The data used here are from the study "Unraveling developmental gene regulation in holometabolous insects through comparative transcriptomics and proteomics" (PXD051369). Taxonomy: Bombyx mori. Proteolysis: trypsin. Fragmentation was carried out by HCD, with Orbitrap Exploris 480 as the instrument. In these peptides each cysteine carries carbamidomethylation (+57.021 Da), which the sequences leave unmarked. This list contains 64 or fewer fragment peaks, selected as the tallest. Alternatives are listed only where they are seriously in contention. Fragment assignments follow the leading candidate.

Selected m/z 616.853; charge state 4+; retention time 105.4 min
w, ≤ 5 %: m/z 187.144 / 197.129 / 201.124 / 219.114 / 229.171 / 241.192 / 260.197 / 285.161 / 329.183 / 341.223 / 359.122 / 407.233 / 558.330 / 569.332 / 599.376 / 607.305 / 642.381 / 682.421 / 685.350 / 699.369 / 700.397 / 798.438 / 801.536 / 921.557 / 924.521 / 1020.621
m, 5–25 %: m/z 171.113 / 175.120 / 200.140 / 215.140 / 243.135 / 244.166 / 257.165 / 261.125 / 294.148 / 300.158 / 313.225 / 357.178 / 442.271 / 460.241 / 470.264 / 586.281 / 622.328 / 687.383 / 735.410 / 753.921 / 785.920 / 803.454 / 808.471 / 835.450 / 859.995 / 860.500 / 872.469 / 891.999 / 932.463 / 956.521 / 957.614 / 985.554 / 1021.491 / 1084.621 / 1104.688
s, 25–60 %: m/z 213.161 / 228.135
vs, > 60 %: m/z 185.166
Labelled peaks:
  171.113 internal LG
  185.166 a2
  187.144 internal LT-CO
  197.129 internal LT-H2O
  200.140 internal AK
  213.161 b2
  215.140 internal LT
  228.135 internal NL
  243.135 internal LE
  294.148 y2
  300.158 internal GLE
  329.183 internal LTN
  341.223 internal LGGL
  357.178 internal GGLE
  359.122 internal GDDA
  407.233 y3
  442.271 internal LTNL
  558.330 y5-CH4SO
  622.328 y5
  642.381 y11++
  682.421 b7
  735.410 y6
  753.921 y14-CH4SO++
  785.920 y14++
  803.454 y15-CH4SO++
  808.471 y7-CH4SO
  835.450 y15++
  859.995 y16-CH4SO++
  860.500 y16-CH4SO++ isotope
  872.469 y7
  891.999 y16++
  921.557 y8-CH4SO
  924.521 y17-CH4SO++
  956.521 y17++
  985.554 y8
  1020.621 y9-CH4SO
  1084.621 y9
ID: LVLGGLEIVGDDAKVIHLTNLM[Oxidation]K
How sure: firm
Mods: oxidation on M22
Elemental formula: C110H190N28O33S
Share of listed intensity explained: 71%
Bonds covered: 13 of 22
Neutral mass: 2463.383 Da